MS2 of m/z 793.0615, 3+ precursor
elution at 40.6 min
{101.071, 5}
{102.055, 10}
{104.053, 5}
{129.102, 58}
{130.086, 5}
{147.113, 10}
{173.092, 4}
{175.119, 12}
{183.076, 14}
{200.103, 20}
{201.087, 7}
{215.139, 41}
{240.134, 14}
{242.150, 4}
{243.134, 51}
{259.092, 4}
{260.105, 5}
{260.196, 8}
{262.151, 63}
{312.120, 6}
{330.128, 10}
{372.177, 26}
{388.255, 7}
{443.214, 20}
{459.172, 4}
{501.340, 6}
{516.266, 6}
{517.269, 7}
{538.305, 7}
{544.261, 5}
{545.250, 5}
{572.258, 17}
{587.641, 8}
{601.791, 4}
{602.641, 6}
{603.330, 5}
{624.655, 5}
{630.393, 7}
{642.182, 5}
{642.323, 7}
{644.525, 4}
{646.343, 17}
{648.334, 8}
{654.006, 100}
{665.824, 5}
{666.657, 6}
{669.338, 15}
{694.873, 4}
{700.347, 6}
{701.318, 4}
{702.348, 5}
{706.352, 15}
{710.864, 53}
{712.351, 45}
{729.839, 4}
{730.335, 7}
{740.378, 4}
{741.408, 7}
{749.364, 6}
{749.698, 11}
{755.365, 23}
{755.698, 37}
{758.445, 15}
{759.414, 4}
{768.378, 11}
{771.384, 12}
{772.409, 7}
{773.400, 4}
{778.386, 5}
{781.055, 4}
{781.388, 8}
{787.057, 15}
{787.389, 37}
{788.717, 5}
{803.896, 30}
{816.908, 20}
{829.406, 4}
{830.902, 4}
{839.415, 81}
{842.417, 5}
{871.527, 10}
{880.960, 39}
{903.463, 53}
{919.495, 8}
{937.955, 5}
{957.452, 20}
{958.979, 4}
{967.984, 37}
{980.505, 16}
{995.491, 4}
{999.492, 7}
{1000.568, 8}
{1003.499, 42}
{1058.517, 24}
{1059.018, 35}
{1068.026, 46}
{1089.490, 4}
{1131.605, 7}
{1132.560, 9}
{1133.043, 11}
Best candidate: LEEAEKAADESERGMKVIESR
Probability correct: 0.99
Modifications: none
Monoisotopic mass: 2376.1591 Da
Share of listed intensity explained: 63%
Cleavages seen: 14 of 20
Taxon: Homo sapiens
Residues the ladder does not order: S11-E12, G14-E19
Fragment matches: 175.119 y1, 262.151 y2, 919.495 y8, 538.305 y9++, 646.343 y11++, 710.864 y12++, 768.378 y13++, 803.896 y14++, 839.415 y15++, 903.463 y16++, 967.984 y17++, 1003.499 y18++, 669.338 y18+++, 1068.026 y19++, 712.351 y19+++, 755.365 y20+++, 243.134 b2, 372.177 b3, 443.214 b4, 572.258 b5, 700.347 b6, 771.384 b7, 957.452 b9, 729.839 b13++, 1058.517 b19++, 702.348 y12-NH3++, 830.902 y15-NH3++, 958.979 y17-H2O++, 1059.018 y19-H2O++, 215.139 a2, 544.261 a5, 787.057 parent-H2O+++, 787.389 parent-NH3+++, 173.092 internal-EA-CO, 183.076 internal-EA-H2O, 201.087 internal-EA, 259.092 internal-EE, 312.120 internal-EEA-H2O, 330.128 internal-EEA, 459.172 internal-EEAE, 102.055 immonium E, 104.053 immonium M, 730.335 b13++ 13C, 755.698 y20+++ 13C

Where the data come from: This one is from Homo sapiens. Tissue homogenised in OFFGel buffer (urea, thiourea, DTT); 2 mg protein OFFGel fractionated (pH 3-10, 12 fractions); acetone precipitation, reduction, alkylation, trypsin digestion, stage-tip cleanup; 120 min acetonitrile gradient on Q Exactive, DDA. Experimental condition: run type: fraction series; material: ureter tissue; clinical group: healthy; extract: whole tissue protein extract, OFFGel isoelectric focusing prefractionation, tryptic digest; method: Q Exactive, 120 min reversed-phase gradient, DDA; fraction: OFFGel fraction 2. Protein digestion was performed with trypsin. Dissociation method: HCD.